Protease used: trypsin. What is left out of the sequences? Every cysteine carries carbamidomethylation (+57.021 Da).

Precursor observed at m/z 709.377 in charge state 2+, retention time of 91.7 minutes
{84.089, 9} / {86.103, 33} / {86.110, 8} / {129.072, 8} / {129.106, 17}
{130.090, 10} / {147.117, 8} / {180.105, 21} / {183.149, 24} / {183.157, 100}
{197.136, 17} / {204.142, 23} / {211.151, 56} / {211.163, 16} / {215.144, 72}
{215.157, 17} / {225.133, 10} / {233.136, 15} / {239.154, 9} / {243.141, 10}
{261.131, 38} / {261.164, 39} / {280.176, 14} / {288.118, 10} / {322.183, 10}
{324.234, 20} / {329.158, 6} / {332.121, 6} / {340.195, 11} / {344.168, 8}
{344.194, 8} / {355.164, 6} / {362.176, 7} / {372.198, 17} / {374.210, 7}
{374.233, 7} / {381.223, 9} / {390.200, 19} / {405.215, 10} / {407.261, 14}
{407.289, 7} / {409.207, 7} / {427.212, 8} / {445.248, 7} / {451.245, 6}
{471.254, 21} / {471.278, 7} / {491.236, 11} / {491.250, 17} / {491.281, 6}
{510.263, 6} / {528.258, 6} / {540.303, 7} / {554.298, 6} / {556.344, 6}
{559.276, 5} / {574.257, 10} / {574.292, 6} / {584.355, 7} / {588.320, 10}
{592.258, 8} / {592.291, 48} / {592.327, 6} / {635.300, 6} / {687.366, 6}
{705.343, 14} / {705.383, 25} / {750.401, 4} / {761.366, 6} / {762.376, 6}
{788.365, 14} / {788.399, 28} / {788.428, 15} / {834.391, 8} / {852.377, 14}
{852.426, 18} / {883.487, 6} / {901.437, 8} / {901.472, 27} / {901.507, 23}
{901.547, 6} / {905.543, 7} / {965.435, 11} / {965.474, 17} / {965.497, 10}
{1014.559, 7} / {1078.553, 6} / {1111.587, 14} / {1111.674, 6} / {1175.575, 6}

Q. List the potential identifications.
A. EIPIIM[Oxidation]ITTEGGK (very high, 99%)

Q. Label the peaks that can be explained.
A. 129.106 is y1-H2O, 130.090 is y1-NH3, 147.117 is y1, 204.142 is y2, 215.144 is a2, 225.133 is b2-H2O, 243.141 is b2, 261.164 is y3, 288.118 is internal TEG, 322.183 is b3-H2O, 324.234 is internal IPI, 340.195 is b3, 344.168 is internal M[Oxidation]IT-H2O, 344.194 is y7-H2O²⁺, 362.176 is internal M[Oxidation]IT, 372.198 is y4-H2O, 374.210 is internal IIM[Oxidation], 390.200 is y4, 491.250 is y5, 574.292 is y6-H2O, 584.355 is internal PIIM[Oxidation]I, 588.320 is y11²⁺, 592.291 is y6, 687.366 is y7-H2O, 705.383 is y7, 788.428 is y8-CH4SO, 834.391 is y8-H2O, 852.426 is y8, 901.507 is y9-CH4SO, 965.497 is y9, 1078.553 is y10

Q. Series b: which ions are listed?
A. b2 and b3.

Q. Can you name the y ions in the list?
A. y1, y2, y3, y4, y5, y6, y7, y8, y9, y10 and y11.

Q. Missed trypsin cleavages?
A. No.

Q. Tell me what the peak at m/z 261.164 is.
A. m/z: 261.164 | Ion: y3 | Description: the last 3 residues (GGK), charge 1+